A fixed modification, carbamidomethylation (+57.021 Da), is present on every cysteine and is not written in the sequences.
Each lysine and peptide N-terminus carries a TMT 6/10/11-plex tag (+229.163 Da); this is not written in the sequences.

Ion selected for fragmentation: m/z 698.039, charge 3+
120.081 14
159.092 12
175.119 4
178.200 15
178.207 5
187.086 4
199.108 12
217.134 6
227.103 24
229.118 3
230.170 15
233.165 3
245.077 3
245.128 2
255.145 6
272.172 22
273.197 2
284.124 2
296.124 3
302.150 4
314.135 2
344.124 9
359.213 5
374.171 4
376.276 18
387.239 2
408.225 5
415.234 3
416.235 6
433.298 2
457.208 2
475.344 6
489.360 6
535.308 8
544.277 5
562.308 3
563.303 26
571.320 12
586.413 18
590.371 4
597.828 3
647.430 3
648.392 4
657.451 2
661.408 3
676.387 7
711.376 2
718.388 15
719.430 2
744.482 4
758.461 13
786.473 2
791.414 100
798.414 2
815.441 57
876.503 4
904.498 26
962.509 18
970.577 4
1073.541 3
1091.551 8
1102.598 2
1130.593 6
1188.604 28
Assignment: Q[+0.9840]GFIDLPEFPFGLEPR
Probability: 99%
PTMs: deamidation on Q1 | Theoretical neutral mass: 2091.0880 Da | Bonds covered: 13 of 15 | Protein match: Betaine--homocysteine S-methyltransferase 1 (Bhmt, O35490) | Position in protein: 259-274 | Organism: Mus musculus | Residues the ladder does not order: G12-E14
Peak assignments: 120.081 -> immonium F | 175.119 -> y1+ | 199.108 -> int PE-CO | 217.134 -> int FP-CO | 227.103 -> int PE | 229.118 -> int ID | 230.170 -> tag ion | 245.128 -> int FP | 255.145 -> y2-NH3+ | 272.172 -> y2+ | 302.150 -> int PFG | 359.213 -> b1+ | 374.171 -> int PEF | 408.225 -> y7++ | 415.234 -> int PFGL | 416.235 -> b2+ | 535.308 -> a3+ | 544.277 -> int PFGLE | 563.303 -> b3+ | 571.320 -> y5+ | 648.392 -> a4+ | 676.387 -> b4+ | 718.388 -> y6+ | 791.414 -> b5+ | 798.414 -> y7-NH3+ | 815.441 -> y7+ | 876.503 -> a6+ | 904.498 -> b6+ | 962.509 -> y8+ | 1073.541 -> y9-H2O+ | 1091.551 -> y9+ | 1102.598 -> a8+ | 1130.593 -> b8+ | 1188.604 -> y10+

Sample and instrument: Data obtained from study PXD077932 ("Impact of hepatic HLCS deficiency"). The sample was taken from Mus musculus. Conditions of this sample: run type: fraction series; material: liver; genotype: Hlcs floxed; time: 24 h fasted; tmt mix: eGFP-injected control and iCre-injected Hlcs liver knockout; fraction: 5. Protease: trypsin. Measured on Orbitrap Fusion Lumos (HCD).